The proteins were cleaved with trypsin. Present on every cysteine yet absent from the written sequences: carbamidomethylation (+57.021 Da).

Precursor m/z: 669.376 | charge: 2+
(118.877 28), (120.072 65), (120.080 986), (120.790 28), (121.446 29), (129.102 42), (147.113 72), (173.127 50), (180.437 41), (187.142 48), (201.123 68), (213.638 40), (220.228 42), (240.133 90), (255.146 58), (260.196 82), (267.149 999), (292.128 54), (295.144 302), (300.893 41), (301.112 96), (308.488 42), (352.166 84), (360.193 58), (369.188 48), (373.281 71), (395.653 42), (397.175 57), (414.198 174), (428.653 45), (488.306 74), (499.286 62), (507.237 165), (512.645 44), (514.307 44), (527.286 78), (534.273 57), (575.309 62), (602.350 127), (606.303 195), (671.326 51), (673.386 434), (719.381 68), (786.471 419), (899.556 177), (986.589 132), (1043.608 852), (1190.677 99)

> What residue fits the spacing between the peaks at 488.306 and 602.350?
Gap: 114.044 | Match: asparagine (N) | Residue mass: 114.043

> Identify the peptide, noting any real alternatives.
  FFGSLLANDILK [99%]

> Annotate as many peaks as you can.
147.113 [y1]; 260.196 [y2]; 373.281 [y3]; 488.306 [y4]; 602.350 [y5]; 673.386 [y6]; 786.471 [y7]; 899.556 [y8]; 986.589 [y9]; 1043.608 [y10]; 1190.677 [y11]; 295.144 [b2]; 352.166 [b3]; 129.102 [y1-H2O]; 534.273 [b5-H2O]; 267.149 [a2]; 173.127 [int(SL-CO)]; 201.123 [int(SL)]; 292.128 [int(FGS)]; 301.112 [int(AND)]; 414.198 [int(LAND)]; 120.080 [imm. F]

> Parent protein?
Suppressor of glycerol defect protein 1 (SGD1, Q06132), residues 761 to 772.

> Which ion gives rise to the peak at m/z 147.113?
Peak at m/z 147.113, assigned y1: the last residue (K), charge 1+.

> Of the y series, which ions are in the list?
y1, y2, y3, y4, y5, y6, y7, y8, y9, y10 and y11.

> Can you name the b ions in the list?
b2 and b3.